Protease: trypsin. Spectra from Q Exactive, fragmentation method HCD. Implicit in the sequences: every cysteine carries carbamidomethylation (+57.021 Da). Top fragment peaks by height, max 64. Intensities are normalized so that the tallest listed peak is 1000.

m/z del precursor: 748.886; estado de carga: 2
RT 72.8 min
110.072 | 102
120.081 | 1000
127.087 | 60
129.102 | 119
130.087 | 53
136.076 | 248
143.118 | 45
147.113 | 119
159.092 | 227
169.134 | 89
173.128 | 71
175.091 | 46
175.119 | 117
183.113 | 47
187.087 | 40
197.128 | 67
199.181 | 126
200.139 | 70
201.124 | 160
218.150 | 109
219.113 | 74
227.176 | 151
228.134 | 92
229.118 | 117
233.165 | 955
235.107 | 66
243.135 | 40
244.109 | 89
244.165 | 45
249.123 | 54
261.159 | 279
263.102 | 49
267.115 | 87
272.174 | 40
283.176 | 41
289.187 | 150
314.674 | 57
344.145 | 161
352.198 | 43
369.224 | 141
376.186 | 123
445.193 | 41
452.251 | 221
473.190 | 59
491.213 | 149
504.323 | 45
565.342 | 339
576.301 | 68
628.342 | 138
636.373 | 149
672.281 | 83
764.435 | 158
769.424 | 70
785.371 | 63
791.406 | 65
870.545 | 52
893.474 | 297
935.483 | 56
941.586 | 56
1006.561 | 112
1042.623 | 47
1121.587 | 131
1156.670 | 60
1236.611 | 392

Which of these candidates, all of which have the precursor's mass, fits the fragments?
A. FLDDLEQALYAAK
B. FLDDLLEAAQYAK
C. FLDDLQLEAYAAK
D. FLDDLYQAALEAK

A, which is FLDDLEQALYAAK. b and y ions matched to peaks: 14 for A, 9 for B, 11 for C and 9 for D.

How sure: 99%
Fragment annotation:
120.08,immonium F
129.10,y1-H2O
130.09,y1-NH3
136.08,immonium Y
147.11,y1
200.14,y2-H2O
201.12,y2-NH3
218.15,y2
229.12,internal LD
233.17,a2
235.11,internal YA
243.14,internal LE
261.16,b2
289.19,y3
344.15,internal LDD
376.19,b3
452.25,y4
473.19,internal DDLE
491.21,b4
565.34,y5
636.37,y6
764.44,y7
893.47,y8
1006.56,y9
1121.59,y10
1236.61,y11